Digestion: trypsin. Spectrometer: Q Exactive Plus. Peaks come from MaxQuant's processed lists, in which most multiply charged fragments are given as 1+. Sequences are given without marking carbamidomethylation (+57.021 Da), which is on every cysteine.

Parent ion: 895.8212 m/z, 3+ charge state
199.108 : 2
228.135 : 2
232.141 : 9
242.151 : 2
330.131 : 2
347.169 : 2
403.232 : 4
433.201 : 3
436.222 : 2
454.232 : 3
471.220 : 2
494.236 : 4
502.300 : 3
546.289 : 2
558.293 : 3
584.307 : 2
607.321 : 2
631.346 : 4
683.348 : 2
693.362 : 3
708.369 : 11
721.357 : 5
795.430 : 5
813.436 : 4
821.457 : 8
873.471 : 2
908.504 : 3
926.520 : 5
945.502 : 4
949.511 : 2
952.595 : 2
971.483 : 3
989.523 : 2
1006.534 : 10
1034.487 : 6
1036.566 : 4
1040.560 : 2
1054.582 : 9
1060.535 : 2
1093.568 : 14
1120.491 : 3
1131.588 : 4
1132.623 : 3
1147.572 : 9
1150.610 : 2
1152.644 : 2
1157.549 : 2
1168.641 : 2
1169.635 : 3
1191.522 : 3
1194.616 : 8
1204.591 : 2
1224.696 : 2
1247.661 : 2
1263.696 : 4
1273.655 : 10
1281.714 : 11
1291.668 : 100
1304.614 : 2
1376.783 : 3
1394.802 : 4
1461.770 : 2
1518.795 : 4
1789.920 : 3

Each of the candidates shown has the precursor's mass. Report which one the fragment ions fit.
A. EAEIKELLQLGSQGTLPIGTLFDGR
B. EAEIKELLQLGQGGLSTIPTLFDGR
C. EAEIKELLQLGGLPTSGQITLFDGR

Answer: C
Matched b and y fragment ions: 12 for A, 12 for B and 20 for C.

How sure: 0.99
Labelled peaks: y12 at 1291.668 | y10 at 1093.568 | y6 at 708.369 | b12 at 1281.714 | y9 at 1006.534 | y12-H2O at 1273.655 | b9 at 1054.582 | y2 at 232.141 | y7 at 821.457 | y11 at 1194.616 | b8 at 926.520 | b7-H2O at 795.430 | b13 at 1394.802 | b9-H2O at 1036.566 | b7 at 813.436 | y15 at 1518.795 | y4 at 494.236 | b12-H2O at 1263.696 | b8-H2O at 908.504 | b13-H2O at 1376.783 | y5 at 607.321 | y8 at 949.511 | b3 at 330.131 | b11 at 1224.696 | int(PT) at 199.108 | int(PTSGQ) at 471.220 | int(LGG) at 228.135 | y14 at 1461.770 | int(LQ) at 242.151 | int(PTSGQI) at 584.307 | y3 at 347.169 | b24-NH3²⁺ at 1247.661